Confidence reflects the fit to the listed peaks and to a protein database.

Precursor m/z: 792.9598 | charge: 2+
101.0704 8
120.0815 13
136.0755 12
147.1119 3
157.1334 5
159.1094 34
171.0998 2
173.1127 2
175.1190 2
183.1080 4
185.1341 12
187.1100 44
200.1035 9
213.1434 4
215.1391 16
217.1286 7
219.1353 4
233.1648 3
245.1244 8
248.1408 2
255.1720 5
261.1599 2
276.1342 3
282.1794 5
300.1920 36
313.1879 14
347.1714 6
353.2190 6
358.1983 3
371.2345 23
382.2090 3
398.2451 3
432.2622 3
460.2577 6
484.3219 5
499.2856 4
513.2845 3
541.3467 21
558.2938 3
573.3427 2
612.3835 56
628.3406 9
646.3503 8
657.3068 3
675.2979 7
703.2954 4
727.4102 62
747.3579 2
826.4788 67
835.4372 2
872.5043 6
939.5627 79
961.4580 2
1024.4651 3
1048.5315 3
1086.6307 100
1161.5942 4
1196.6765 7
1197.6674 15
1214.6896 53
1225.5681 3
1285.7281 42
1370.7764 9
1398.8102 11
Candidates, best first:
1) SVLAQFLVDAGIRPV, 99%
Mods: none; Mass error: +1.0 ppm; Share of listed intensity explained: 78%; Measured neutral mass: 1583.905 Da
Fragment ions:
* 215.1391 = y2
* 484.3219 = y4
* 541.3467 = y5
* 612.3835 = y6
* 727.4102 = y7
* 826.4788 = y8
* 939.5627 = y9
* 1086.6307 = y10
* 1285.7281 = y12
* 1398.8102 = y13
* 187.1100 = b2
* 300.1920 = b3
* 499.2856 = b5
* 646.3503 = b6
* 1214.6896 = b12
* 1370.7764 = b13
* 282.1794 = b3-H2O
* 353.2190 = b4-H2O
* 628.3406 = b6-H2O
* 1196.6765 = b12-H2O
* 200.1035 = internal AQ
* 233.1648 = internal FL-CO
* 248.1408 = internal QF-CO
* 261.1599 = internal FL
* 276.1342 = internal QF
* 313.1879 = internal LAQ
* 347.1714 = internal AQF
* 460.2577 = internal LAQF
* 101.0704 = immonium Q
* 120.0815 = immonium F

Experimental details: Digestion enzyme: trypsin.